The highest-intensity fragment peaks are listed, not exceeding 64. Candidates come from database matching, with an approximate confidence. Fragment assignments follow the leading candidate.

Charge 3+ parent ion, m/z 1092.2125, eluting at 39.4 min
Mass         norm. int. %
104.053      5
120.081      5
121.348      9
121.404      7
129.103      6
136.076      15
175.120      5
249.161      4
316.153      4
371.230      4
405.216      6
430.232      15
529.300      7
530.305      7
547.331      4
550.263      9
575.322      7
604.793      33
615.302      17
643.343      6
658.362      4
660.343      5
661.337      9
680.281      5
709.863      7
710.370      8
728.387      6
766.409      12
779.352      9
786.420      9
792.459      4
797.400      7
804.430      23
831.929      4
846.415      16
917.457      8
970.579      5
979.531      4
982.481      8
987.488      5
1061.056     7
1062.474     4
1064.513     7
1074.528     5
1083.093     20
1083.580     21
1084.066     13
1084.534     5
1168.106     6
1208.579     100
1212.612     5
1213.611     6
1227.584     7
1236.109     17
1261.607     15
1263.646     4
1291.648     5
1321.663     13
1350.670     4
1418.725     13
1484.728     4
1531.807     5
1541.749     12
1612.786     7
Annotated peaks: y4 (430.232) | y5 +V (529.300) | y6 +M (660.343) | y7 +H (797.400) | y9 +GQ (982.481) | y11 +PE (1208.579) | y11^2 (604.793) | y12 +I (1321.663) | y12^2 (661.337) | y13 +Y (1484.728) | y14 +G (1541.749) | y15 +A (1612.786) | y23^2 (1236.109) | y25^2 +TQ (1350.670) | b4 (371.230) | b6 +GF (575.322) | b8 +TQ (804.430) | b14 (1418.725) | b15 +L (1531.807) | y1-18 (129.103) | y23-17^2 (1227.584) | b7-18 (658.362) | b8-18 (786.420) | int(TVD) (316.153) | int(PTTTVD) (615.302) | int(PEGQHM) (680.281) | Imm-M (104.053) | Imm-F (120.081) | Imm-Y (136.076)
Best hit: IGVTGFTQPTTTVDLMAGYIPEGQHMVGPEK (firm)
Calculated mass: 3273.6050 Da
Explained intensity: 58%
Cleavages seen: 15 of 30
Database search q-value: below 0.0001
Protein: Lipoprotein, putative (DVU_1039, Q72D90)
Protein positions: 37-67
Observed mass: 3273.616 Da
Looks chimeric with: YIQFADSMYFAPAQPYDR (2+, m/z 1092.00): y1 (175.120) | b3 (405.216) | y4 (550.263) | y7 (846.415) | y8 (917.457)

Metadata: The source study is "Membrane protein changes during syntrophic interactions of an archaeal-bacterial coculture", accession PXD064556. Species listed for the study: Nitratidesulfovibrio vulgaris str. Hildenborough and Methanococcus maripaludis S2. The sample: material: whole cells; medium: CCMA medium, anaerobic, 37 °C; time: stationary phase. The protease here was trypsin. Peptides were fragmented with HCD and the spectra were recorded on Orbitrap Exploris 480.